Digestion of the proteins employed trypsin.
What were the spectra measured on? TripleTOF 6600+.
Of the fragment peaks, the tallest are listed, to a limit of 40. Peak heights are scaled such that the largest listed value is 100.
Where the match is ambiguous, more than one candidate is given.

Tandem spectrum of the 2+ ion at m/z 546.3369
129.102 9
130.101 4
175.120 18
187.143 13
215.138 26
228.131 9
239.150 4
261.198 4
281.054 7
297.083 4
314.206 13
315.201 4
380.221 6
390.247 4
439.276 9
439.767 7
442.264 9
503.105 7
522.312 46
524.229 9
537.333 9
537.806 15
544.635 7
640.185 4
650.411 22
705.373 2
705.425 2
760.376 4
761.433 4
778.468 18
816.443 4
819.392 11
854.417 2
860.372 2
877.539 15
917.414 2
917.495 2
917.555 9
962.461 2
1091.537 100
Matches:
1. TLVQKPLHR (0.99)
PTMs: none
Formula: C49H86N16O12
Theoretical neutral mass: 1090.6611 Da
Precursor mass error: -1.7 ppm
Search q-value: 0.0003
Observed mass: 1090.659 Da
Peak assignments: y1 at 175.120, y4 at 522.312, y5 at 650.411, y6 at 778.468, y7 at 877.539, y7^2 at 439.276, b2 at 215.138, b3 at 314.206, b4 at 442.264, b8 at 917.555, y6-NH3 at 761.433, a2 at 187.143, prec-H2O^2 at 537.333